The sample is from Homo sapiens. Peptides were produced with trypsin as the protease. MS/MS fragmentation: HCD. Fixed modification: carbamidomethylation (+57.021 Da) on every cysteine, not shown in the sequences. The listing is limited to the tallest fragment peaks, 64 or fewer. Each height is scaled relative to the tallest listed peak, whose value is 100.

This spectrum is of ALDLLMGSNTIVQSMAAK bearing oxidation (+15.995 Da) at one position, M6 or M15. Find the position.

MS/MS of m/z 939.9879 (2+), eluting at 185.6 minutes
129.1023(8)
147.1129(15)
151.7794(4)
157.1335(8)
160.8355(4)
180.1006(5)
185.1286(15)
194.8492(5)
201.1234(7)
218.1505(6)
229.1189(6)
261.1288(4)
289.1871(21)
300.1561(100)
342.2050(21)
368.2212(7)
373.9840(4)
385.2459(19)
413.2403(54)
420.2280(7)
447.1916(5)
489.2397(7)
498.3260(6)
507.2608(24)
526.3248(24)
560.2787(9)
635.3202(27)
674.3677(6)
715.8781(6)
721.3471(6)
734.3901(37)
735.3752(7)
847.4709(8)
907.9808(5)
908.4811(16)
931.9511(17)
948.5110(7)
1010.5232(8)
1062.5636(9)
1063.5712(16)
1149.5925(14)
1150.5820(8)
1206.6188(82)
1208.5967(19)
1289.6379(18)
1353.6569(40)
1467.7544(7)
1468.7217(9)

The site is M6: ALDLLM[Oxidation]GSNTIVQSMAAK. M6, not M15, is consistent with y6 at 635.3202, y7 at 734.3901 and y12 at 1206.6188.

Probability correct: 99%
Fragment annotation: y1-18 = 129.10; y1 = 147.11; a2 = 157.13; b2 = 185.13; y2-17 = 201.12; y2 = 218.15; internal LD = 229.12; internal LM[Oxidation] = 261.13; y3 = 289.19; b3 = 300.16; internal LDL = 342.21; a4 = 385.25; b4 = 413.24; y4 = 420.23; internal DLLM[Oxidation] = 489.24; a5 = 498.33; y5 = 507.26; b5 = 526.32; y6 = 635.32; y7 = 734.39; y8 = 847.47; y10 = 1062.56; y11 = 1149.59; y12 = 1206.62; y13 = 1353.66